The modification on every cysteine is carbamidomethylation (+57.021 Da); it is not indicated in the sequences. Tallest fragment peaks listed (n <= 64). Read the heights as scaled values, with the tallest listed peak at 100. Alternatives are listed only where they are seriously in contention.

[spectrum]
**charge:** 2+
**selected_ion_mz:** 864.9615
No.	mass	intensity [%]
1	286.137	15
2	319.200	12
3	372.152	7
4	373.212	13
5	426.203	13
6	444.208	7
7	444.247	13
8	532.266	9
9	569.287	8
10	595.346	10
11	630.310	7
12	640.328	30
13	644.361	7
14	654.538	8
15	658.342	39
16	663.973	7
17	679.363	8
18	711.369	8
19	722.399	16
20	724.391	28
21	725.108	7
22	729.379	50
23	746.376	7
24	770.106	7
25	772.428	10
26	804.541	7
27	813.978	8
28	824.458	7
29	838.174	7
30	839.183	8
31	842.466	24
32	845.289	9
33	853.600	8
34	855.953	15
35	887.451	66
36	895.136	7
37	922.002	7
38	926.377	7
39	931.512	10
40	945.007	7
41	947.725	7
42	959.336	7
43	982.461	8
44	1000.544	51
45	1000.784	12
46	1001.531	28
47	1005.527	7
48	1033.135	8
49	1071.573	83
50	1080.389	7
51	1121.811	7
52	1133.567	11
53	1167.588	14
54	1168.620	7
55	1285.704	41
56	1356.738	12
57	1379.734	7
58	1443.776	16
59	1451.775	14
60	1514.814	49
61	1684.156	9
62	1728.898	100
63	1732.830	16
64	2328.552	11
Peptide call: DVASAK[+86.0368]ALYEYLTAK
ID confidence: fairly high
Modified residues: hydroxyisobutyrylation on K6; Monoisotopic mass: 1727.8982 Da; Mass error: +5.9 ppm; Explained intensity: 66%; Taxon: Mus musculus
Fragment annotation: 286.137 = b3 | 319.200 = y3 | 426.203 = b5-H2O | 444.208 = b5 | 444.247 = internal ASAK[+86.0368] | 595.346 = y5 | 640.328 = b6-H2O | 658.342 = b6 | 711.369 = b7-H2O | 722.399 = y12²⁺ | 724.391 = y6 | 729.379 = b7 | 824.458 = b8-H2O | 842.466 = b8 | 855.953 = precursor-H2O²⁺ | 887.451 = y7 | 1000.544 = y8 | 1005.527 = b9 | 1071.573 = y9 | 1285.704 = y10 | 1356.738 = y11 | 1443.776 = y12 | 1514.814 = y13 | 1728.898 = precursor

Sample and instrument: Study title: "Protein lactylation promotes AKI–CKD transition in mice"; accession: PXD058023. This sample is of Mus musculus origin. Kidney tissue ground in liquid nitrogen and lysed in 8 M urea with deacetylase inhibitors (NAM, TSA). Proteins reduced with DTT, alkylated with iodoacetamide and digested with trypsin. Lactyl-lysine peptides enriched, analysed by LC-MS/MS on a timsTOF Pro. Sample conditions: material: kidney. Cleaved with trypsin. The mass spectrometer was timsTOF Pro. Fragments with a clear isotope pattern were recalculated as singly charged ions.